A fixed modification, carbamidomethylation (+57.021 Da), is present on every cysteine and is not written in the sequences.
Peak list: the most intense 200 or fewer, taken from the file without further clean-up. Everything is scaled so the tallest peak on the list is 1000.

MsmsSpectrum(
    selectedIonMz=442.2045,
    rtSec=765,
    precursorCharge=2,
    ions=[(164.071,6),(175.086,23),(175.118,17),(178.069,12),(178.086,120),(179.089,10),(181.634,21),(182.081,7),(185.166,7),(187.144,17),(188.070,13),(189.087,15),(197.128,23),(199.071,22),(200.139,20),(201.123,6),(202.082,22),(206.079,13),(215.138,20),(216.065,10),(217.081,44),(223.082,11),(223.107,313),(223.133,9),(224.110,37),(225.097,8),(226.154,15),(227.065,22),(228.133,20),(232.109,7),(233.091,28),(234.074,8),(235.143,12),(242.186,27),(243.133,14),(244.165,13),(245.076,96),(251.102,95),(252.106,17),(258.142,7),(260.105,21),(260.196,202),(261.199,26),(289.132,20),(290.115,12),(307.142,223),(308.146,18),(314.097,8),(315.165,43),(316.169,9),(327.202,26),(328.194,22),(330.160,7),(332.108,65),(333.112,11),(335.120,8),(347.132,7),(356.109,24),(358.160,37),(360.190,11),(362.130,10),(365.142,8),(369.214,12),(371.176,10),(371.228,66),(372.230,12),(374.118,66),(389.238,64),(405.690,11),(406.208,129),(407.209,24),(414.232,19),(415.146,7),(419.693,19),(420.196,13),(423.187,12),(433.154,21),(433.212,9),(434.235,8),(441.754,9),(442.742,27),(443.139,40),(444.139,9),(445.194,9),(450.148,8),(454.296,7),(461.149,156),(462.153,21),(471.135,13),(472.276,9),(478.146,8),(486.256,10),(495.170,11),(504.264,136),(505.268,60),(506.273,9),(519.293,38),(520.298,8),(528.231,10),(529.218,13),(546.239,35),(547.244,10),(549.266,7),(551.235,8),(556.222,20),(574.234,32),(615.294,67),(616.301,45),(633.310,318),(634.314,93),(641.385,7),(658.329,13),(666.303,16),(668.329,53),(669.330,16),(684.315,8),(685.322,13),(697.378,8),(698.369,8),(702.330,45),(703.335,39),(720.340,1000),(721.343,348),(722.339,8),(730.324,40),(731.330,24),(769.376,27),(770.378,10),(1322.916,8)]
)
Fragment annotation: 189.087 int(SE-CO), 199.071 int(SE-H2O), 215.138 int(EL-CO), 217.081 int(SE), 223.107 a2, 224.110 a2 M+1, 227.065 int(ED-H2O), 233.091 b2-H2O, 242.186 y2-H2O, 243.133 int(EL), 245.076 int(ED), 251.102 b2, 252.106 b2 M+1, 260.196 y2, 261.199 y2 M+1, 314.097 int(SED-H2O), 332.108 int(SED), 333.112 int(SED) M+1, 356.109 int(EDE-H2O), 358.160 int(DEL), 362.130 b3-H2O, 371.228 y3-H2O, 372.230 y3-H2O M+1, 374.118 int(EDE), 389.238 y3, 461.149 int(SEDE), 462.153 int(SEDE) M+1, 486.256 y4-H2O, 495.170 b4, 504.264 y4, 505.268 y4 M+1, 506.273 y4 M+2, 615.294 y5-H2O, 616.301 y5-H2O M+1, 633.310 y5, 634.314 y5 M+1, 702.330 y6-H2O, 703.335 y6-H2O M+1, 720.340 y6, 721.343 y6 M+1
Peptide candidates:
1. YSEDELK [0.99]
Modified residues: none
Calculated monoisotopic mass: 882.3971 Da
Backbone bonds with an ion: 5 of 6
Protein match: Bile pigment transporter 1 (BPT1, P14772)
Location: 1403-1409
Stretches of unproven order: L6-K7

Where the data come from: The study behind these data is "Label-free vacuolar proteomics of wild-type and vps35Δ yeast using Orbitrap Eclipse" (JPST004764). Sample source (organism): Saccharomyces cerevisiae. Sample details: strain: BY4741; material: isolated vacuoles; genotype: vps35 deletion; time: stationary phase. Enzyme: trypsin. Note that the data were acquired on Orbitrap Eclipse with HCD fragmentation.